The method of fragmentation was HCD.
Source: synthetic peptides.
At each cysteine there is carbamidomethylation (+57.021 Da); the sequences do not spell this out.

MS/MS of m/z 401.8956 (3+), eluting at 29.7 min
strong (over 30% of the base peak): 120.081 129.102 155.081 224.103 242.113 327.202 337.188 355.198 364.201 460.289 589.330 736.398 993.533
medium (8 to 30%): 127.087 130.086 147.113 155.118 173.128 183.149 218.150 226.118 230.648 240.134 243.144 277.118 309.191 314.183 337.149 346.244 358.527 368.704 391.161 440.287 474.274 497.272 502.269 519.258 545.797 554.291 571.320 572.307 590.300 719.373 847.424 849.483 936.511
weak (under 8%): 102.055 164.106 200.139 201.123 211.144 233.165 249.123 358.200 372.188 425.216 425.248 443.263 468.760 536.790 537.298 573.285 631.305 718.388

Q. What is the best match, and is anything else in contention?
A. LPGSIFENKAK, 99%

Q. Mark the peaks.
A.
Imm-E 102.06
Imm-F 120.08
int(PG-CO) 127.09
y1-H2O 129.10
y1-NH3 130.09
y1 147.11
int(PG) 155.08
a2 183.15
y2-H2O 200.14
y2-NH3 201.12
b2 211.14
y2 218.15
int(PGS-H2O) 224.10
y4++ 230.65
int(PGS) 242.11
int(NK) 243.14
int(FE-CO) 249.12
int(FE) 277.12
int(NKA) 314.18
a4 327.20
b4-H2O 337.19
y3 346.24
b4 355.20
y10+++ 364.20
y6++ 368.70
int(ENK) 372.19
int(FEN) 391.16
y7++ 425.25
y4-NH3 443.26
y4 460.29
y8++ 468.76
y9++ 497.27
int(PGSIF) 502.27
int(FENK) 519.26
y10-H2O++ 536.79
y10++ 545.80
y5-H2O 571.32
y5-NH3 572.31
y5 589.33
int(PGSIFE) 631.31
y6-H2O 718.39
y6-NH3 719.37
y6 736.40
y7 849.48
y8 936.51
y9 993.53